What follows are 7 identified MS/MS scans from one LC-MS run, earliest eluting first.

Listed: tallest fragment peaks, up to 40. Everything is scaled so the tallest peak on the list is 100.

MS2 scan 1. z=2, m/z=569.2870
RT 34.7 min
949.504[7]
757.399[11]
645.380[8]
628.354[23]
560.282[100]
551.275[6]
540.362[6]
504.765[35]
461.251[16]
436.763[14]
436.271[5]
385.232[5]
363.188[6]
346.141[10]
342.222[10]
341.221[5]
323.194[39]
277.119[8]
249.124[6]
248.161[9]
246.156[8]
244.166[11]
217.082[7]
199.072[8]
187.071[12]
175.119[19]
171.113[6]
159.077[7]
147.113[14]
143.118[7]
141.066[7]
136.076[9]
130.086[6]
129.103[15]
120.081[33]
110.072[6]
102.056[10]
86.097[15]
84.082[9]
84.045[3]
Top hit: ESFEGSVRAR
ID confidence: 99%
Fragment annotation: y1 (175.119); y2 (246.156); y6 (645.380); y6^2 (323.194); y8^2 (461.251); y9^2 (504.765); b2 (217.082); y3-NH3 (385.232); y6-NH3 (628.354); y7-NH3 (757.399); b2-H2O (199.072); b3-H2O (346.141); a1 (102.056); precursor-H2O^2 (560.282); internal-EG-CO (159.077); internal-EG (187.071); internal-FE-CO (249.124); internal-FE (277.119); immonium E-H2O (84.045); immonium F (120.081)

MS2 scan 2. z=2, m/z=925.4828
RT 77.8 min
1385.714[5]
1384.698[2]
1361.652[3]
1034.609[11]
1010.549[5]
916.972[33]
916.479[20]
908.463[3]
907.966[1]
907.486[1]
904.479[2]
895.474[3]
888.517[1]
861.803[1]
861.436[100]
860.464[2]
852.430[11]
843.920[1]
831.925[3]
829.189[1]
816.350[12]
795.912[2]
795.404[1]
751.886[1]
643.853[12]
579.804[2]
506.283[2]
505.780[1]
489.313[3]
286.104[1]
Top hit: IFSSEHDIFRESVRK
ID confidence: 90%
Fragment annotation: y4 (489.313); y8 (1034.609); y10^2 (643.853); y12^2 (751.886); y13^2 (795.404); b7 (816.350); b11 (1361.652); b14^2 (852.430); b14-NH3^2 (843.920); precursor-H2O^2 (916.479); precursor-NH3^2 (916.972); y13^2 M+1 (795.912)

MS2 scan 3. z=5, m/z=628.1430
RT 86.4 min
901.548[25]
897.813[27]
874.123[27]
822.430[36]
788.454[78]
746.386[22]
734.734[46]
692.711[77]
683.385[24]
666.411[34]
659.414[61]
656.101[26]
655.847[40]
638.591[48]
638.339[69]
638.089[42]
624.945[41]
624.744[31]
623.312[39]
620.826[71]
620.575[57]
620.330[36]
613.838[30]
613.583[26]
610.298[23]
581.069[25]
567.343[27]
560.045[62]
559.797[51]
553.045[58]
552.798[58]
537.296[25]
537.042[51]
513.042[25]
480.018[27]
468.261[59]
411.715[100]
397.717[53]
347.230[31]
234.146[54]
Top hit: IERQGTHITVVAHSRPVGHC(cam)LEAAAVLSK
ID confidence: 90%
Fragment annotation: y2 (234.146); y3 (347.230); y7 (659.414); y8 (788.454); y9 (901.548); y21^3 (734.734); b7 (822.430); b7^2 (411.715); b8^2 (468.261); b19^3 (692.711); b24^3 (874.123); b25^3 (897.813); b10-NH3^2 (559.797); precursor-NH3^5 (624.744); precursor-NH3^5 M+1 (624.945)

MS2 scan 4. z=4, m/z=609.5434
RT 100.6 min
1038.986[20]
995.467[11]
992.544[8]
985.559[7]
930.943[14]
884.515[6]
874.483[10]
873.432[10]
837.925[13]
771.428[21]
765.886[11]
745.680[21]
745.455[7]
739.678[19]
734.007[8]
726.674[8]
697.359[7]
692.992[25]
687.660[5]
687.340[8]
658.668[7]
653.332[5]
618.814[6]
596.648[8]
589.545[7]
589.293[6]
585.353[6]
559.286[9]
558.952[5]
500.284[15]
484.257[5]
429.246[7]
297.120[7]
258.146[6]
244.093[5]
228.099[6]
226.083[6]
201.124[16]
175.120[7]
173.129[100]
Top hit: ENAM(ox)WLSTIHHDQPMKPLDR
ID confidence: 90%
Fragment annotation: y1 (175.120); y4 (500.284); y10^2 (618.814); y11^2 (687.340); y14^2 (837.925); y14^3 (558.952); y15^3 (596.648); y16^3 (658.668); b2 (244.093); y8-NH3^2 (484.257); b2-H2O (226.083); b3-H2O (297.120); y14^3 M+1 (559.286)

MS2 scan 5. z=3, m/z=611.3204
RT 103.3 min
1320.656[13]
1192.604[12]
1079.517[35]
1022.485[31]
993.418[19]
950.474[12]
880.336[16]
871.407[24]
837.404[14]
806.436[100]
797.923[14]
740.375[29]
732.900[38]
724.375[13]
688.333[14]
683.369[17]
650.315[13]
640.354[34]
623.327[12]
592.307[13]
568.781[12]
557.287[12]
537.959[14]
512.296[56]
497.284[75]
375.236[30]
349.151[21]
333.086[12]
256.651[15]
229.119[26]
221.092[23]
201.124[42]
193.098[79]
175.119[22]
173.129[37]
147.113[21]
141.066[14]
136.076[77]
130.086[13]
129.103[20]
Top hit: GYFVRTPEELQHSLR
ID confidence: 99%
Fragment annotation: y1 (175.119); y3 (375.236); y4 (512.296); y4^2 (256.651); y5 (640.354); y11^2 (683.369); y12^2 (732.900); y13^2 (806.436); y13^3 (537.959); b2 (221.092); b5 (623.327); b6 (724.375); b8 (950.474); b9 (1079.517); b10 (1192.604); b11 (1320.656); y13-NH3^2 (797.923); a2 (193.098); internal-SL-CO (173.129); internal-SL (201.124); immonium Y (136.076)

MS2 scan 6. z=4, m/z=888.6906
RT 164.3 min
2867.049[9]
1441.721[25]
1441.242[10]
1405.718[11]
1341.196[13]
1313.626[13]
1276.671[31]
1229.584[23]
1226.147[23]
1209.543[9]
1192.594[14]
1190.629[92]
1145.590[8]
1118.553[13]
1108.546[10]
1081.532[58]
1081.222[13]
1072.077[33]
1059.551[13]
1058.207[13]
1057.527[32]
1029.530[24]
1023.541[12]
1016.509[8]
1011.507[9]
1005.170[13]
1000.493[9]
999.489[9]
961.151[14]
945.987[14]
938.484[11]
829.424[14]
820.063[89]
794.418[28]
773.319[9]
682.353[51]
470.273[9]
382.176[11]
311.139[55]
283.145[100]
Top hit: YFAGTMAEETAPAVLERHQGSLYSLFPDHSVK
ID confidence: 90%
Fragment annotation: y4 (470.273); y6 (682.353); y7 (829.424); y9 (1029.530); y10 (1192.594); y17^2 (1000.493); y21^2 (1190.629); y22^2 (1226.147); y23^2 (1276.671); y24^2 (1341.196); y25^2 (1405.718); y26^2 (1441.242); y26^3 (961.151); y29^3 (1057.527); y30^3 (1081.222); b2 (311.139); b3 (382.176); a2 (283.145)

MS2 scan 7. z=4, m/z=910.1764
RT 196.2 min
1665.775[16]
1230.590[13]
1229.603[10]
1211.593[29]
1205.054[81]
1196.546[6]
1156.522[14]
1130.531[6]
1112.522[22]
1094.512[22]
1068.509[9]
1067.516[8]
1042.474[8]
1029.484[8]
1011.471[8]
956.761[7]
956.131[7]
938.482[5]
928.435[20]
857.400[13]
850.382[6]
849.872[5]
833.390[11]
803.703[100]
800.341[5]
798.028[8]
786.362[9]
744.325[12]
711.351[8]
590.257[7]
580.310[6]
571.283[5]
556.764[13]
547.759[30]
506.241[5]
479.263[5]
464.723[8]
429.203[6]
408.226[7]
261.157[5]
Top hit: MLHFQEAATTVPP(ox)M(ox)C(cam)LLPNSHYEQVMTAFGGK
ID confidence: 85%
Other candidates: MLHFQEAATTVP(ox)PM(ox)C(cam)LLPNSHYEQVMTAFGGK - 10%
The peaks do not settle the modification site.
Fragment annotation (best match): y3 (261.157); y4 (408.226); y5 (479.263); y6 (580.310); y7 (711.351); y9 (938.482); y10 (1067.516); y11 (1230.590); y15 (1665.775); y15^2 (833.390); y20^2 (1156.522); y21^2 (1205.054); y21^3 (803.703); b6 (786.362); b7 (857.400); b7^2 (429.203); b8 (928.435); b8^2 (464.723); b9 (1029.484); b10 (1130.531); b11 (1229.603); y21-NH3^2 (1196.546); b9-H2O (1011.471); b9-H2O^2 (506.241); b10-H2O (1112.522); b10-H2O^2 (556.764); b11-H2O (1211.593)

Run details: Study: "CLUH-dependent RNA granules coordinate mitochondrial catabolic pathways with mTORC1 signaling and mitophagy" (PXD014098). The sample derives from Mus musculus. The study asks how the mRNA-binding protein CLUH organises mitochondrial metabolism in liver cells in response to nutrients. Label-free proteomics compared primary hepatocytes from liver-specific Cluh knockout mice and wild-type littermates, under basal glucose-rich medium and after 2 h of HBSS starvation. Sample details: material: primary hepatocytes; genotype: liver-specific Cluh knockout. Cleaved with trypsin. How were the spectra acquired? On Q Exactive, using HCD.